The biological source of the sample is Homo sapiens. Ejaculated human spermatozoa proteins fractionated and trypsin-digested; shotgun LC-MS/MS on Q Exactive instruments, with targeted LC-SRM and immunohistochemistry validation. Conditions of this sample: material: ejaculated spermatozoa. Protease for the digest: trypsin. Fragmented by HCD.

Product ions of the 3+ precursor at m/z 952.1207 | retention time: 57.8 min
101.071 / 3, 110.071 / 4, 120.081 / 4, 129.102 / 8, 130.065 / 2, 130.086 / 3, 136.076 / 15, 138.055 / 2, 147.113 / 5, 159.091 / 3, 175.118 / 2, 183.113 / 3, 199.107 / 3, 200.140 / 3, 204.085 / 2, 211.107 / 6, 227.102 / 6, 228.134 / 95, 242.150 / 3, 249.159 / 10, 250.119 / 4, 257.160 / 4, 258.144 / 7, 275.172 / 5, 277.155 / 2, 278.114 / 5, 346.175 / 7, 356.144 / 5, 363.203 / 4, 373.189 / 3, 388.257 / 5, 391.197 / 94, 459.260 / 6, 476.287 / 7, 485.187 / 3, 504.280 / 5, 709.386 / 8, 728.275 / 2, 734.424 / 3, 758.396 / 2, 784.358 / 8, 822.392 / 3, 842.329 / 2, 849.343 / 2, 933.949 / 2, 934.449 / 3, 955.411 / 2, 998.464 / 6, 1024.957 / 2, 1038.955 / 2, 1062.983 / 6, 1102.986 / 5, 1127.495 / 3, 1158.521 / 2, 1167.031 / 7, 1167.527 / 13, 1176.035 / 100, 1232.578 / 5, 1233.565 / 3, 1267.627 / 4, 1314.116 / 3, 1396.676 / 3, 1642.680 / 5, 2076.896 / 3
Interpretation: INYIPEEENENLEASREDSSFLQK
Match probability: 99%
Theoretical neutral mass: 2853.3305 Da
Error: +3.4 ppm
Cleavages seen: 13 of 23
Protein: Fibrous sheath-interacting protein 2 (FSIP2, Q5CZC0)
Organism: Homo sapiens
Annotated peaks:
1176.035  y20++
228.134  b2
391.197  b3
136.076  Y immonium
1167.527  y20-NH3++
249.159  internal YI-CO
709.386  y6
129.102  y1-H2O
476.287  a4
258.144  y2-NH3
1167.031  y20-H2O++
211.107  b2-NH3
227.102  internal PE
998.464  y17++
1062.983  y18++
356.144  internal PEE
278.114  internal NY
1232.578  y21++
275.172  y2
504.280  b4
388.257  y3
147.113  y1
120.081  F immonium
250.119  internal NY-CO
363.203  a3
257.160  y2-H2O
1267.627  y11
199.107  internal PE-CO
101.071  Q immonium
1314.116  y22++
1396.676  y12
485.187  internal PEEE
934.449  y16++ M+1
1127.495  y19++
200.140  a2
373.189  b3-H2O
242.150  internal LQ
130.086  y1-NH3
728.275  internal PEEENE
933.949  y16++
277.155  internal YI